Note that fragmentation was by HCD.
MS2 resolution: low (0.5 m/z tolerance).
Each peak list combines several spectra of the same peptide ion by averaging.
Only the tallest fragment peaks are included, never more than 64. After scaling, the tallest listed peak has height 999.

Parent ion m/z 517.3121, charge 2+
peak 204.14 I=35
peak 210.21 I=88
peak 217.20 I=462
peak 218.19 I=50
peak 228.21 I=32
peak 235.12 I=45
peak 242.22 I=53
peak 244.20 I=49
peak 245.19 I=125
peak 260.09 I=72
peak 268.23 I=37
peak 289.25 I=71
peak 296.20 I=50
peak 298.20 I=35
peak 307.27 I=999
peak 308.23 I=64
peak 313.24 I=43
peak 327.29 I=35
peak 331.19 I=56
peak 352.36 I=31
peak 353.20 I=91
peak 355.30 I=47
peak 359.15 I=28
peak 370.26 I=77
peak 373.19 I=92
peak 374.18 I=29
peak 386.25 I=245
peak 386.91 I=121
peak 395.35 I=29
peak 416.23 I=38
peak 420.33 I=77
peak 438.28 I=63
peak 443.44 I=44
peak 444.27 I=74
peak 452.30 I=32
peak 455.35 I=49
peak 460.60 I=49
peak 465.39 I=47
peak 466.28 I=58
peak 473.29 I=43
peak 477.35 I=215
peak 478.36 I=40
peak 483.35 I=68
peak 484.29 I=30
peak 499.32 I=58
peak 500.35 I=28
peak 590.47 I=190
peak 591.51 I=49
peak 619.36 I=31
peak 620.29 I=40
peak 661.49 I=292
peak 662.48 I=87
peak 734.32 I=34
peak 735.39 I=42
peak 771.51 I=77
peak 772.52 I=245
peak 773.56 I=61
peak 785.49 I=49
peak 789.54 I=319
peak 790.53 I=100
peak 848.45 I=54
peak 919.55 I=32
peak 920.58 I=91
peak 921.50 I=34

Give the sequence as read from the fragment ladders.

From precursor m/z 517.3121 and charge 2+, the neutral mass comes to 1032.610 Da.

y series | from C-terminus | start H2O + H+ (19.018):
y2 204.14: +185.12 = possibly A + N, or G + K/Q (order not shown)
y4 420.33: +216.19 = possibly C + L/I, or D + T, or E + S (order not shown)
y5 477.35: +57.02 = G
y6 590.47: +113.12 = L/I
y7 661.49: +71.02 = A
y8 789.54: +128.05 = K/Q
y9 920.58: +131.04 = M
Taking the last y ion from MH+ leaves 113.04 = L/I

b-ion ladder, read starting at the N-terminus, from a single proton (1.007):
b2 245.19: +244.18 = possibly D + E, or F + P, or L/I + M, or M(+15.99) + P (order not shown)
b3 373.19: +128.00 = K/Q
b4 444.27: +71.08 = A

Together the steps give LM(K/Q)ALG{216.19}{185.12}, with each open stretch written as its mass. L = Leu or Ile.

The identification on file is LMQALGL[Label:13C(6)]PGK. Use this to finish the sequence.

L[Label:13C(6)]P accounts for the 216.19 gap (calc. 216.157).
GK accounts for the 185.12 gap (calc. 185.116).
The whole peptide comes to 1032.610 Da, against 1032.610 measured.

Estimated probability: 99%
Interpreted peaks: y2 204.14, a2 217.20, b2 245.19, b3-H2O 355.30, b3 373.19, b3 isotope 374.18, a4 416.23, y4 420.33, b4 444.27, y5 477.35, y5 isotope 478.36, y6 590.47, y6 isotope 591.51, y7 661.49, y7 isotope 662.48, y8-H2O 771.51, y8-NH3 772.52, y8-NH3 isotope 773.56, y8 789.54, y8 isotope 790.53, y9 920.58, y9 isotope 921.50